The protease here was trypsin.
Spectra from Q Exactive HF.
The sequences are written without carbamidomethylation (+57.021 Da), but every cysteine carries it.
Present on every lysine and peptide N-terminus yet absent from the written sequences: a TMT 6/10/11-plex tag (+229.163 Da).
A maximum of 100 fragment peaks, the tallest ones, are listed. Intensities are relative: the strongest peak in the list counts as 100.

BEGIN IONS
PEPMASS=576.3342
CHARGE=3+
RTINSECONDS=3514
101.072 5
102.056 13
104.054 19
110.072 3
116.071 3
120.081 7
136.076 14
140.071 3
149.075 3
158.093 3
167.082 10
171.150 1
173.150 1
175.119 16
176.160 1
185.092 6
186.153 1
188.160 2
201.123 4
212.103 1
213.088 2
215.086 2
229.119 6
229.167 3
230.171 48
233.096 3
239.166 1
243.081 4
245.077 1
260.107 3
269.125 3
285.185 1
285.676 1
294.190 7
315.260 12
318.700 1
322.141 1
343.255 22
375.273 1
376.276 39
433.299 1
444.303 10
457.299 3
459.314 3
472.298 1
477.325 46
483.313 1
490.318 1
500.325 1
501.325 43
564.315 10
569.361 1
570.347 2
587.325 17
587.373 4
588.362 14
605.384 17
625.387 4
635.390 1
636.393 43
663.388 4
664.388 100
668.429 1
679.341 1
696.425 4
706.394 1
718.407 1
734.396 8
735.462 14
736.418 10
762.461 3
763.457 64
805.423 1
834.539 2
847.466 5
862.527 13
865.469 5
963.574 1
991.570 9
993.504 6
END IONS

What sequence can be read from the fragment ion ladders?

The precursor m/z of 576.3342 at charge 3+ translates to a neutral mass of 1725.981 Da.

Starting from water plus a proton (19.018), the y series reads from the C-terminus:
y1 376.276: +357.258 = K(+229.16)
y2 477.325: +101.049 = T
y3 605.384: +128.059 = Q
y4 736.418: +131.034 = M
y5 865.469: +129.051 = E
Step from the final y ion to the whole peptide (MH+): 861.52 = a gap (residues unknown)

Series: b; read from: N-terminus; start: a proton (1.007):
b1 343.255: +342.248 = L/I with the terminal +229.16
b2 444.303: +101.048 = T
b3 501.325: +57.022 = G
b4 664.388: +163.063 = Y
b5 763.457: +99.069 = V
b6 862.527: +99.070 = V
b7 991.570: +129.043 = E

Calculated mass 1725.974 Da; matched peptide ITGYVVEMQTK. The mass differences alone cannot distinguish L from I.

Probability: 0.99
Ions assigned: 664.388: b(4) | 763.457: b(5) | 230.171: intact tag | 477.325: y(2) | 501.325: b(3) | 636.393: a(4) | 376.276: y(1) | 343.255: b(1) | 104.054: imm. M | 605.384: y(3) | 588.362: y(3)-NH3 | 136.076: imm. Y | 735.462: a(5) | 862.527: b(6) | 102.056: imm. E | 315.260: a(1) | 444.303: b(2) | 736.418: y(4) | 991.570: b(7) | 294.190: y(3)-H2O^2 | 229.119: internal-VE | 865.469: y(5) | 101.072: imm. Q | 587.373: y(3)-H2O | 201.123: internal-VE-CO | 459.314: y(2)-H2O | 260.107: internal-MQ | 718.407: y(4)-H2O | 483.313: b(3)-H2O | 322.141: internal-TGY | 963.574: a(7) | 239.166: y(2)^2
Apparently also in the isolation window: IEDFLER/2 at m/z 575.82, with 175.119: y(1) | 472.298: b(2) | 564.315: y(4) | 587.325: b(3) | 679.341: y(5) | 734.396: b(4)